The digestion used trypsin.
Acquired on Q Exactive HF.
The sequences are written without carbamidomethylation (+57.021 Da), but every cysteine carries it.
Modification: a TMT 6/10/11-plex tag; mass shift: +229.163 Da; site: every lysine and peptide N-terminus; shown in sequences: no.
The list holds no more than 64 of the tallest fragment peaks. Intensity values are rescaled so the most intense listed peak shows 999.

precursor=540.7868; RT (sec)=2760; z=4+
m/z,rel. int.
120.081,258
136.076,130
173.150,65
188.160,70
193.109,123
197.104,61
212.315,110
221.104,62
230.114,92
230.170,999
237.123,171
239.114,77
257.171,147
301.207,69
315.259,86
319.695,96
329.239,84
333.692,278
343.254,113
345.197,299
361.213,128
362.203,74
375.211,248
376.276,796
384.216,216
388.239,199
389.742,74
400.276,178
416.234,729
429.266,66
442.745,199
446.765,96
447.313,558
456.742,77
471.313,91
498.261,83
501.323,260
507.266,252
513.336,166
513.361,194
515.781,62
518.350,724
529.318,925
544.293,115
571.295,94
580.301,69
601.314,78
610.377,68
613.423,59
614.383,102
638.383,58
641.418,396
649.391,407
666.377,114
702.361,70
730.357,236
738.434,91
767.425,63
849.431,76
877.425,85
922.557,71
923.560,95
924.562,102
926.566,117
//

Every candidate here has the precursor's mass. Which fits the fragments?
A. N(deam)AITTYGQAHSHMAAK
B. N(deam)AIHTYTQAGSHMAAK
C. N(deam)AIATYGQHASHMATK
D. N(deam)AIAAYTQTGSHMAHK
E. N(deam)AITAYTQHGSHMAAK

Pick B, N(deam)AIHTYTQAGSHMAAK. The matched b and y ions number 7 for A, 12 for B, 5 for C, 6 for D and 8 for E.

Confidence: 0.99
Matched peaks:
376.276 y1
447.313 y2
518.350 y3
649.391 y4
345.197 b1
416.234 b2
529.318 b3
666.377 b4
333.692 b4(2+)
767.425 b5
384.216 b5(2+)
580.301 b8(2+)
375.211 b5-H2O(2+)
456.742 b6-H2O(2+)
507.266 b7-H2O(2+)
571.295 b8-H2O(2+)
388.239 a2
501.323 a3
638.383 a4
221.104 int. HT-H2O
230.114 int. TQ
239.114 int. HT
136.076 Imm-Y
230.170 intact tag